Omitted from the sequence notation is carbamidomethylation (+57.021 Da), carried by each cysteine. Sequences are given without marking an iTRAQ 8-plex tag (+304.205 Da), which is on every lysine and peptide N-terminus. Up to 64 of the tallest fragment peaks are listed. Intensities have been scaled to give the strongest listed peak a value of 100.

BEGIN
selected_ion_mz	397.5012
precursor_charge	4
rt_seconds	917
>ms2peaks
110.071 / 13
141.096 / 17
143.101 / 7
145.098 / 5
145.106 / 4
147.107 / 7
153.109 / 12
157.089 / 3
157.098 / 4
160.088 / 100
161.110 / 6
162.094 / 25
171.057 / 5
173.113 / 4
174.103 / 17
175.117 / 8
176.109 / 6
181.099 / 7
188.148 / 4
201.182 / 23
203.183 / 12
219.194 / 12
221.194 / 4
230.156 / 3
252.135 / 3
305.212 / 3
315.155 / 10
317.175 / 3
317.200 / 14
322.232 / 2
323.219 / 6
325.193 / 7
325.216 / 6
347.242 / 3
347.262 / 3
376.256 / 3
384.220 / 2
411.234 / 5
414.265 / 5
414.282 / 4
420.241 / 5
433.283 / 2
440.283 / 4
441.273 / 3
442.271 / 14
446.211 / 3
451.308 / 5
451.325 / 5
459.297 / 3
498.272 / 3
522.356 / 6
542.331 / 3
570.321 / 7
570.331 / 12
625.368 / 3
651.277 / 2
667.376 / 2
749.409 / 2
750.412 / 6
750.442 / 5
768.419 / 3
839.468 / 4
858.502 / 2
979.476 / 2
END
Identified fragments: 451.325 -> y1, 522.356 -> y2, 442.271 -> b1, 570.331 -> b2, 667.376 -> b3, 768.419 -> b4, 839.468 -> b5, 420.241 -> b5++, 325.193 -> b3-H2O++, 750.412 -> b4-H2O, 411.234 -> b5-H2O++, 414.282 -> a1, 542.331 -> a2, 110.071 -> immonium H, 305.212 -> intact tag
Call: HQPTAIIAK - 99%
Mods: only the fixed ones
Chemical formula: C58[13C]14H123N19[15N]2O18
Theoretical neutral mass: 1585.9765 Da
Share of listed intensity explained: 19%
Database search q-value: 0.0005
Residues whose order the peaks leave open: none

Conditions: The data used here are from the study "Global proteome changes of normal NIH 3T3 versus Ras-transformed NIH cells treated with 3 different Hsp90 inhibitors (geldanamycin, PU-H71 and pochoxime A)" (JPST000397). Species of origin: Mus musculus. Sample conditions: material: cultured fibroblast cells; time: 24 h treatment; medium: DMEM with 10% fetal bovine serum; mixed in run: normal NIH-3T3 and Ras-transformed NIH-3T3 cells treated with vehicle (DMSO), geldanamycin, PU-H71 or pochoxime A. Protein cleavage by trypsin. MS used: TripleTOF 5600.